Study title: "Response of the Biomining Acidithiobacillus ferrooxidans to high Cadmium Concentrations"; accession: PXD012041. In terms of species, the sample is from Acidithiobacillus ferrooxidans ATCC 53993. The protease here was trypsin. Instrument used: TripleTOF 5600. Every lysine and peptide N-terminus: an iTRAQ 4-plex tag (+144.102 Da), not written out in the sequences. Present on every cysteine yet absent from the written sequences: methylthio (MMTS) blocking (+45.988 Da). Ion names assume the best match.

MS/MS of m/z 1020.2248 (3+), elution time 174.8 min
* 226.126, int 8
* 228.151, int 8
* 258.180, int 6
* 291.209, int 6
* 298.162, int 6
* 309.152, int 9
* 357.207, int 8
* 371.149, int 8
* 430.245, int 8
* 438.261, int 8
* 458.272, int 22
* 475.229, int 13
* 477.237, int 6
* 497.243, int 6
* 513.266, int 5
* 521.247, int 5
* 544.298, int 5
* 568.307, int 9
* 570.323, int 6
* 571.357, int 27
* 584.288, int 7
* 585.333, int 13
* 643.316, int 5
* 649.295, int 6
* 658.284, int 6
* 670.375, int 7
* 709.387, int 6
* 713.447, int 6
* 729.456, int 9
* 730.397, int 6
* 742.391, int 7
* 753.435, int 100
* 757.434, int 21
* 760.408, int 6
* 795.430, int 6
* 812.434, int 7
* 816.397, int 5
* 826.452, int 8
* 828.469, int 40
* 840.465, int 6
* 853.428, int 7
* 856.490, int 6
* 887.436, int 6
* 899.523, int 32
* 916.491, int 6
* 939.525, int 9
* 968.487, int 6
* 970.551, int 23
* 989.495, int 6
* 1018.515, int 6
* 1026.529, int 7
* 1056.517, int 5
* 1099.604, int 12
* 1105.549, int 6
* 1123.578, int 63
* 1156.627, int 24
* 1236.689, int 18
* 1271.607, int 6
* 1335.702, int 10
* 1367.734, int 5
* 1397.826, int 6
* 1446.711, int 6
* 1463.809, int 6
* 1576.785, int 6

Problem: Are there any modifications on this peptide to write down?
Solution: None.

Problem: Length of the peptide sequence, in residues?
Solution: 29 residues in total.

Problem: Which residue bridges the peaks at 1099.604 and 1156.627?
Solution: The gap comes to 57.023. The residue that fits is glycine (G), residue mass 57.021.

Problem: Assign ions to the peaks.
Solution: b3 (458.272), y5-NH3 (568.307), b4 (571.357), y5 (585.333), y7 (753.435), b5 (757.434), b6 (828.469), b7 (899.523), b8 (970.551), y10 (1026.529), b9 (1099.604), y11-H2O (1105.549), y11 (1123.578), b10 (1156.627), y13 (1335.702), y14 (1463.809)

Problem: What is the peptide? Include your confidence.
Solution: LAELWAAAEGPAGTLQVLPSADPAPLAER
ID confidence: 99%
Also possible: none close

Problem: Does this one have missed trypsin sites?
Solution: No site was missed.

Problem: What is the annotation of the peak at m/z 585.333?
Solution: m/z 585.333 is y5: the last 5 residues (PLAER), charge 1+.